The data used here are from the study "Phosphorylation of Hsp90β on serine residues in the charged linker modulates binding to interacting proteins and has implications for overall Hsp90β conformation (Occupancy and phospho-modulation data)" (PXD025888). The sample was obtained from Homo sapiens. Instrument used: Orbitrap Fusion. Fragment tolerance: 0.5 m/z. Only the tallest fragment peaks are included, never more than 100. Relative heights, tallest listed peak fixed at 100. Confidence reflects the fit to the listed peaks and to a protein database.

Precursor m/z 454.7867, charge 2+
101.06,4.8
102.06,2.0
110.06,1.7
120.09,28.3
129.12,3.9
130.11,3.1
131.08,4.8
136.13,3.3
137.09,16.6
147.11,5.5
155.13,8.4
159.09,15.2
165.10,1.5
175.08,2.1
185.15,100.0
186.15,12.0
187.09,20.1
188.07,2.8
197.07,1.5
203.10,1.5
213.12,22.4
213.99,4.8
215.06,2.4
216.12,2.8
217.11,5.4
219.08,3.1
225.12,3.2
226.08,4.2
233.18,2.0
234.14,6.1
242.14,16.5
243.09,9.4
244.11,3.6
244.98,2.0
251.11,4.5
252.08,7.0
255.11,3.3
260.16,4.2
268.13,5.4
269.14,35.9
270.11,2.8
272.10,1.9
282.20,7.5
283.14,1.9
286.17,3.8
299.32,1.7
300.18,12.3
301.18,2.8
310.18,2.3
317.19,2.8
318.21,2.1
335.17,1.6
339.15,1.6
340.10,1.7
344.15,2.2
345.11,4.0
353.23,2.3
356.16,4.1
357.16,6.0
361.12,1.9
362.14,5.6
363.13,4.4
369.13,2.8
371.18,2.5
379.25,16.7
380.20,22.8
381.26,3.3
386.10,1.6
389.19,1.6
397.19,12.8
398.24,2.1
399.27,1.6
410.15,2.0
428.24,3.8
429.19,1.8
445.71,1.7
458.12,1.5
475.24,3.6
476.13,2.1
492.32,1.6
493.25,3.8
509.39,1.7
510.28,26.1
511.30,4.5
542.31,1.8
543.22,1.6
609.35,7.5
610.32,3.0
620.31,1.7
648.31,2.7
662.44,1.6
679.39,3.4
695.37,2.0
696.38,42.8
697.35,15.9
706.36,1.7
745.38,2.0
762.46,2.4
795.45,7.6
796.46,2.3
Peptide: LVSVLQNK[Label:13C(6)15N(2)], very strong
Formula: C34[13C]6H73N9[15N]2O12
Error: +0.7 ppm
Intensity explained: 56%
Species: Homo sapiens
Precursor neutral mass: 907.559 Da
Order not fixed by the main ion series: none
Explained peaks: 137.09 -> y1-H2O, 155.13 -> y1, 185.15 -> a2, 213.12 -> b2, 251.11 -> y2-H2O, 252.08 -> y2-NH3, 269.14 -> y2, 282.20 -> b3-H2O, 300.18 -> b3, 379.25 -> y3-H2O, 380.20 -> y3-NH3, 397.19 -> y3, 493.25 -> y4-NH3, 510.28 -> y4, 511.30 -> y4 M+1, 609.35 -> y5, 610.32 -> y5 M+1, 679.39 -> y6-NH3, 696.38 -> y6, 697.35 -> y6 M+1, 795.45 -> y7, 796.46 -> y7 M+1